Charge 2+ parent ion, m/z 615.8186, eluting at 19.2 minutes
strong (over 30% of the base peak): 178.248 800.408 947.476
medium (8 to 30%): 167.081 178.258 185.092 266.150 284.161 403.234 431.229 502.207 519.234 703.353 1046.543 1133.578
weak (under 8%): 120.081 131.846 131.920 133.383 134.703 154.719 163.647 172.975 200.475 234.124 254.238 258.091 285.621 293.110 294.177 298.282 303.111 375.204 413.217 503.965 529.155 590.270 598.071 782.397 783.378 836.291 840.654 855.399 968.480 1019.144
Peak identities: 519.234: y4 | 590.270: y5 | 703.353: y6 | 800.408: y7 | 947.476: y8 | 1046.543: y9 | 1133.578: y10 | 185.092: b2 | 284.161: b3 | 431.229: b4 | 502.207: y4-NH3 | 782.397: y7-H2O | 783.378: y7-NH3 | 167.081: b2-H2O | 266.150: b3-H2O | 413.217: b4-H2O | 403.234: a4 | 258.091: PC(+57.02) internal | 120.081: imm F
Best candidate: PSVFPLAPC(+57.02)SR (99%)
Chemical formula: C55H87N15O15S
Precursor mass error: -0.0 ppm
Backbone bonds with an ion: 7 of 10
Measured neutral mass: 1229.623 Da
Residues the ladder does not order: P8-R11

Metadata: Sample: Homo sapiens. The proteins had been digested by trypsin. Mass spectrometer Orbitrap Fusion Lumos, fragmentation HCD.